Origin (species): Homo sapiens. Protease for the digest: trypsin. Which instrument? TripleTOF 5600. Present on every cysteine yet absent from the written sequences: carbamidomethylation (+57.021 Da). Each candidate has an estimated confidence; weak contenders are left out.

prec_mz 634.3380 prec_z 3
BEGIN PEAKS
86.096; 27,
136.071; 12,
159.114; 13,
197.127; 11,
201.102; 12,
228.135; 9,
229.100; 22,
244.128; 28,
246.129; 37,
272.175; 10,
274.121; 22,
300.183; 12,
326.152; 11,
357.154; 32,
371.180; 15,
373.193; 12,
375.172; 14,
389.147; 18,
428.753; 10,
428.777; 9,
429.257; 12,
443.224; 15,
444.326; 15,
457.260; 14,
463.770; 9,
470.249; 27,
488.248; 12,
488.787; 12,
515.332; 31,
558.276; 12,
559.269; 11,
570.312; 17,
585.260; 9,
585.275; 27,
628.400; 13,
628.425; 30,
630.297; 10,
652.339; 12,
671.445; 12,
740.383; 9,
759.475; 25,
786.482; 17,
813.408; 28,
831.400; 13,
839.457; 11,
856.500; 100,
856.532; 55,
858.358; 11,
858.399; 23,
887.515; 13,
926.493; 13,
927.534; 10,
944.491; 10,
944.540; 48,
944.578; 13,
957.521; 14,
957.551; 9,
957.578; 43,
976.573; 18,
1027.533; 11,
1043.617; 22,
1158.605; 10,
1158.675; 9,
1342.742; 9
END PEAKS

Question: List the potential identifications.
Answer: CLPVCIDVGTDNIALLK
Confidence: highly likely

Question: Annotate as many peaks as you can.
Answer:
86.096 L/I immonium
246.129 a2
274.121 b2
371.180 b3
373.193 int VCI
444.326 y4
463.770 y9-18^2+
470.249 b4
585.275 int PVCID
671.445 y6
786.482 y7
858.399 b7
887.515 y8
927.534 y9-17
944.540 y9
1043.617 y10